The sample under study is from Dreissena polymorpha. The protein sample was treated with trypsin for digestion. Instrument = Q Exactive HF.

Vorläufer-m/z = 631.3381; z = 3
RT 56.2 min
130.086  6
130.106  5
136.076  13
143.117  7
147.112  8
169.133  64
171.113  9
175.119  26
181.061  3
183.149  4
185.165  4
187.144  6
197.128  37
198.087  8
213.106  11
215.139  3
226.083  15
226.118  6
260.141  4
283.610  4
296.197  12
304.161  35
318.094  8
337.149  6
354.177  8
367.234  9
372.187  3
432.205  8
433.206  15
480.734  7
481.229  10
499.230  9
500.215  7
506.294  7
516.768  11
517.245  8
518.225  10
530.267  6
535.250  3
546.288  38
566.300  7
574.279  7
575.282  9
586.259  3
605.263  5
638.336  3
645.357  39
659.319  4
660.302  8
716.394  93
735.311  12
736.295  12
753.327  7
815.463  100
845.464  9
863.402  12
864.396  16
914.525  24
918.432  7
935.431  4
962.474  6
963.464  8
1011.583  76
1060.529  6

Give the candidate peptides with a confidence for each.
QDKYSMKPVVAVLEER (0.99)

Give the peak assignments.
[(815.46, "y7"), (716.39, "y6"), (1011.58, "y9"), (169.13, "internal PV-CO"), (645.36, "y5"), (546.29, "y4"), (197.13, "internal PV"), (304.16, "y2"), (175.12, "y1"), (914.53, "y8"), (864.40, "b7-NH3"), (226.08, "b2-H2O"), (433.21, "y3"), (136.08, "immonium Y"), (296.20, "internal PVV"), (736.30, "b6-NH3"), (863.40, "b7-H2O"), (735.31, "b6-H2O"), (481.23, "b8-NH3^2+"), (518.23, "b4-NH3"), (367.23, "internal PVVA"), (171.11, "internal VA"), (354.18, "b3-H2O"), (517.25, "b4-H2O"), (432.21, "b7-H2O^2+"), (753.33, "b6"), (506.29, "y9^2+"), (480.73, "b8-H2O^2+"), (143.12, "internal VA-CO"), (530.27, "b9-H2O^2+"), (605.26, "b5-NH3"), (260.14, "internal MK"), (535.25, "b4"), (372.19, "b3")]

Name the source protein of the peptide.
Phosphoglycerate kinase (DPMN_103136, A0A9D4H9A4), residues 71 to 86.

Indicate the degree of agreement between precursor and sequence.
Against the calculated m/z of 631.3364, the error is +2.7 ppm.

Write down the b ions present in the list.
b3, b4 and b6.